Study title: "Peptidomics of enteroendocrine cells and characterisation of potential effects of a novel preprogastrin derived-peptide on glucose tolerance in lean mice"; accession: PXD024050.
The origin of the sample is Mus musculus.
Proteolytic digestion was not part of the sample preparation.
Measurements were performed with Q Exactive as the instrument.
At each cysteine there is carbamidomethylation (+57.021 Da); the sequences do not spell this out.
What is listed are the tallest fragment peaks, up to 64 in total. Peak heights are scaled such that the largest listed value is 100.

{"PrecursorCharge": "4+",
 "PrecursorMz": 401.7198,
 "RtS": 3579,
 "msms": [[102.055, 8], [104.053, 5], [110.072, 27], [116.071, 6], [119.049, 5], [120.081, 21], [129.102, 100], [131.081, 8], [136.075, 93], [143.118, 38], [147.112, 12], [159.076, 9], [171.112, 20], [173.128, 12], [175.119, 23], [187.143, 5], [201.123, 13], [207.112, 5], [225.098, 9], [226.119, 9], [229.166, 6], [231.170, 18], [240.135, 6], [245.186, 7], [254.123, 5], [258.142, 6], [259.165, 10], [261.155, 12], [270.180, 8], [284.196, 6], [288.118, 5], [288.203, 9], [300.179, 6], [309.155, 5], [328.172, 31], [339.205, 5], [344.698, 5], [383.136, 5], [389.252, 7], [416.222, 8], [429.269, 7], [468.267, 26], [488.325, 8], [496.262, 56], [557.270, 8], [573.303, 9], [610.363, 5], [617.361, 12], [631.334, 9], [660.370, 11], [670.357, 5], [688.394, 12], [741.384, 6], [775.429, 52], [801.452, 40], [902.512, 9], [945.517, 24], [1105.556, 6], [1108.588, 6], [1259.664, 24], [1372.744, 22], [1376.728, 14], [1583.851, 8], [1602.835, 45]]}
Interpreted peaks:
* 129.10 = y1-18
* 136.08 = Imm-Y
* 496.26 = b5
* 775.43 = y7
* 328.17 = b3
* 468.27 = a5
* 1259.66 = y12-17
* 147.11 = y1
* 617.36 = y5
* 688.39 = y6
* 261.16 = y2
* 226.12 = int(GPA)
* 131.08 = y2^2
* 102.06 = Imm-E
* 389.25 = y3
* 1108.59 = y10
* 258.14 = int(GLS)
* 240.14 = int(GLS-18)
* 300.18 = a3
* 344.70 = y6^2
* 288.12 = int(SAE)
* 254.12 = b2-17
Interpretation: NRGPAYGLSAEVKNK (confidence 0.99)
Formula: C69H114N22O22
Calculated monoisotopic mass: 1602.8478 Da
Explained intensity: 49%
Taxon: Mus musculus
Residues the ladder does not order: N1-G3, P4-A5, Y6-L8, E11-V12